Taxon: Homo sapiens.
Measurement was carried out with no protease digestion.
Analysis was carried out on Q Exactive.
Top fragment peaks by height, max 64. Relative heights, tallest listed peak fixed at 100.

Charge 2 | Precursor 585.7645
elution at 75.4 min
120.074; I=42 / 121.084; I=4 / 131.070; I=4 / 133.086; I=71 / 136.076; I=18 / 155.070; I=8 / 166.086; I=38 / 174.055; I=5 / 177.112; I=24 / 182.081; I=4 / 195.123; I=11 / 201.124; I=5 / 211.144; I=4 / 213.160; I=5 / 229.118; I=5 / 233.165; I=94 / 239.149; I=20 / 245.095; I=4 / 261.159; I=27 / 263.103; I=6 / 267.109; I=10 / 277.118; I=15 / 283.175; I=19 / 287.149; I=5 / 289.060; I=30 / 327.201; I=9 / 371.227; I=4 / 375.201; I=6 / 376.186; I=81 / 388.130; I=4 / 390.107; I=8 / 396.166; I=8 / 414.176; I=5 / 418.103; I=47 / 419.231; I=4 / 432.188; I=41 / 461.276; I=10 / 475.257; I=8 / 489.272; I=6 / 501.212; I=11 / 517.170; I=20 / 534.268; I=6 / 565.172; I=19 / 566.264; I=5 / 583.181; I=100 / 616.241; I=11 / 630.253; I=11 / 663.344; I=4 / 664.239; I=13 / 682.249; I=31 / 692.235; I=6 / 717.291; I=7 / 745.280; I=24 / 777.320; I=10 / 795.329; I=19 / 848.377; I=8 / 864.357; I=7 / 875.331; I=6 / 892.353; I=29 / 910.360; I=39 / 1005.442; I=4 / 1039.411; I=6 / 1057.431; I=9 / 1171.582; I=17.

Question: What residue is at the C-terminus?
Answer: Phenylalanine (F).

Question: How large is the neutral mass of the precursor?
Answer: Mass (neutral) 1169.514 Da, computed as (m/z − 1.00728) × 2.

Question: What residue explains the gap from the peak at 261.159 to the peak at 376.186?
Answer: Gap: 115.027 | Match: aspartate (D) | Residue mass: 115.027

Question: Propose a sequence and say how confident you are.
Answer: LFDPCNSVEF
How sure: secure, 99%

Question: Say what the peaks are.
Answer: [(166.086, "y1 +F"), (795.329, "y7"), (910.360, "y8 +D"), (1057.431, "y9 +F"), (261.159, "b2 +LF"), (376.186, "b3 +D"), (777.320, "b7"), (1005.442, "b9 +VE"), (277.118, "y2-H2O"), (892.353, "y8-H2O"), (1039.411, "y9-H2O"), (233.165, "a2"), (501.212, "internal PCNSV"), (630.253, "internal PCNSVE")]

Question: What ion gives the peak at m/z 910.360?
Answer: The signal at m/z 910.360 corresponds to y8, namely the last 8 residues (DPCNSVEF), charge 1+.